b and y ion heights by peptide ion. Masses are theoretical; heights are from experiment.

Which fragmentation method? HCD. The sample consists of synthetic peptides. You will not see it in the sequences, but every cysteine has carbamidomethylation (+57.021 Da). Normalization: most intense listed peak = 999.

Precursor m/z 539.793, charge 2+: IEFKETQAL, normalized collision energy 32
132.102 759 y1
203.139 509 y2
243.134 999 b2
331.198 50 y3
390.202 70 b3
432.245 50 y4
438.727 100 b7^2
518.297 40 b4
561.288 30 y5
647.340 140 b5
689.383 200 y6
748.388 170 b6
836.451 919 y7
876.446 280 b7
947.483 260 b8
965.494 450 y8

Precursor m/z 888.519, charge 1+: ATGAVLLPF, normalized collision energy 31
173.092 40 b2
230.114 170 b3
263.139 639 y2
301.151 350 b4
376.223 170 y3
400.219 579 b5
513.303 999 b6
626.387 220 b7

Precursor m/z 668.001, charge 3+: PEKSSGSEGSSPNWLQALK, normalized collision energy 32
147.113 250 y1
227.103 180 b2
260.197 140 y2
331.234 260 y3
355.198 110 b3
401.682 80 b8^2
430.193 130 b9^2
459.293 280 y4
473.709 100 b10^2
485.279 919 y8^2
517.225 30 b11^2
528.795 100 y9^2
572.377 350 y5
586.283 60 b6
622.773 30 b13^2
673.315 90 b7
715.813 50 b14^2
758.456 430 y6
802.358 130 b8
859.379 140 b9
872.499 360 y7
946.411 110 b10
969.552 999 y8
1033.443 200 b11
1056.584 160 y9
1143.616 30 y10
1200.637 70 y11